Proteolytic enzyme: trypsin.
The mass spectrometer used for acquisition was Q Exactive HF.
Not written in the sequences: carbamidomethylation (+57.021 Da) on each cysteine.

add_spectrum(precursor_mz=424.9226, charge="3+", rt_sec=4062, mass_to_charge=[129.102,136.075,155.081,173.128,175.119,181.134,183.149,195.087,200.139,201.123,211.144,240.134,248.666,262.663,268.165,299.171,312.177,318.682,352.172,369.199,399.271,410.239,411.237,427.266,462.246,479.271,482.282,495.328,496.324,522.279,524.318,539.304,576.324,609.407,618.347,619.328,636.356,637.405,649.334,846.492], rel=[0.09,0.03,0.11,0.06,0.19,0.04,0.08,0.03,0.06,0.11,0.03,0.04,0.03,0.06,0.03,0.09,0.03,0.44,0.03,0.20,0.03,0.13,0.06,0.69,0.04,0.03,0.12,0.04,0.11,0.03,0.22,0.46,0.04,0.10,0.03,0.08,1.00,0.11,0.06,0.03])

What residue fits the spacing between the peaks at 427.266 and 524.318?
The match is proline (P): gap 97.052, residue mass 97.053.

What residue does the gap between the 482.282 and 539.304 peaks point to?
The two peaks differ by 57.022; this matches glycine (G), residue mass 57.021.

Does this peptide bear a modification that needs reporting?
No modification to report.

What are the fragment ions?
636.356 = y6 | 427.266 = b4 | 539.304 = y5 | 318.682 = y6(2+) | 524.318 = b5 | 369.199 = y3 | 175.119 = y1 | 410.239 = b4-NH3 | 482.282 = y4 | 155.081 = internal PG | 637.405 = b6 | 496.324 = a5 | 609.407 = a6 | 299.171 = internal QGI | 619.328 = y6-NH3 | 183.149 = internal IP-CO | 262.663 = b5(2+) | 462.246 = internal PGIGH | 240.134 = b2-NH3 | 312.177 = y2 | 399.271 = a4 | 211.144 = internal IP | 522.279 = y5-NH3 | 268.165 = internal GIP | 352.172 = y3-NH3 | 195.087 = internal GH | 846.492 = y8

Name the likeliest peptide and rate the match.
KQGIPIPGIGHR
Estimated probability: 99%

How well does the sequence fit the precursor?
The computed m/z is 424.9227; the error is therefore -0.2 ppm.

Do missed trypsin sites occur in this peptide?
1 in total, after K1.